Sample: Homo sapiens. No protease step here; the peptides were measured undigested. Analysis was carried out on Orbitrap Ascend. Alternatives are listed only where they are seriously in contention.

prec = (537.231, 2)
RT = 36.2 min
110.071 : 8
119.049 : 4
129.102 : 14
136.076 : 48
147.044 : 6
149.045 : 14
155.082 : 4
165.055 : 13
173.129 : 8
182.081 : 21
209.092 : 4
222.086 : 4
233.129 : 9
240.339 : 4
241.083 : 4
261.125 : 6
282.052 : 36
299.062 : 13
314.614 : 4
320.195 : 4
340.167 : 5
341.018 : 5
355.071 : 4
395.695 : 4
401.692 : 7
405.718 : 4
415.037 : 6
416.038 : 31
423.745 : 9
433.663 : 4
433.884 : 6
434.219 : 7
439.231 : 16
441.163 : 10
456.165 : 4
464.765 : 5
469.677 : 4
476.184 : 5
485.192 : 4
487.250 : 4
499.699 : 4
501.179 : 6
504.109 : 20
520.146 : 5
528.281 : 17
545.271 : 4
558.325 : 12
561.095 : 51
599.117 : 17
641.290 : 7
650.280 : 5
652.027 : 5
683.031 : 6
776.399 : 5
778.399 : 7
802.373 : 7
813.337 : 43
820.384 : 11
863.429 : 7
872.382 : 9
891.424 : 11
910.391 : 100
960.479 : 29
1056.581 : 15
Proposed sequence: YPGDSDTRY (99%)
Theoretical neutral mass: 1072.4462 Da
Intensity explained: 32%
Backbone bonds with an ion: 5 of 8
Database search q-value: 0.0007
Organism: Homo sapiens
Observed mass: 1072.447 Da
Stretches of unproven order: G3-D4, S5-D6, T7-R8
Labelled peaks: {"imm Y": 136.076, "y1+": 182.081, "a2+": 233.129, "b2+": 261.125, "y3+": 439.231, "y5+": 641.290, "y7+": 813.337, "y8+": 910.391}